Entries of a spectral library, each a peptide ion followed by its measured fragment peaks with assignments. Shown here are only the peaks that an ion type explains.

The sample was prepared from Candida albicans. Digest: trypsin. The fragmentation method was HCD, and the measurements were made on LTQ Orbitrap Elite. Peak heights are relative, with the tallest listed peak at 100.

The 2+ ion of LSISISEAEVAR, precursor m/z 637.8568
102.056 (48) "imm E"
158.093 (18) "y1-NH3"
173.130 (73) "a2"
175.120 (100) "y1"
183.114 (21) "b2-H2O"
201.125 (86) "b2"
296.199 (29) "b3-H2O"
383.231 (28) "b4-H2O"
545.307 (22) "y5"
761.383 (95) "y7"
874.469 (38) "y8"
961.502 (90) "y9"
1074.584 (17) "y10"
Reliability: 99%

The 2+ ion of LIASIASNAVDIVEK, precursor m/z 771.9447
102.056 (4) "imm E"
129.103 (11) "y1-H2O"
130.087 (5) "y1-NH3"
147.114 (12) "y1"
157.135 (4) "IA-CO internal"
159.078 (7) "AS internal"
173.130 (7) "SI-CO internal"
183.114 (11) "SI-H2O internal"
185.130 (8) "IA internal"
199.182 (100) "a2"
201.125 (10) "SI internal"
227.177 (74) "b2"
229.119 (5) "DI internal"
254.151 (25) "IAS-H2O internal"
258.146 (8) "y2-H2O"
272.162 (17) "IAS internal"
273.120 (7) "ASN internal"
276.157 (10) "y2"
298.214 (19) "b3"
328.189 (4) "VDI internal"
343.200 (7) "ASIA internal"
344.159 (6) "ASNA internal"
367.236 (35) "b4-H2O"
375.226 (16) "y3"
385.247 (17) "b4"
400.186 (3) "NAVD internal"
480.322 (6) "b5-H2O"
488.312 (11) "y4"
603.338 (15) "y5"
702.408 (12) "y6"
887.490 (9) "y8"
974.521 (27) "y9"
1045.560 (43) "y10"
1158.640 (9) "y11"
1245.678 (14) "y12"
1316.715 (22) "y13"
Reliability: 99%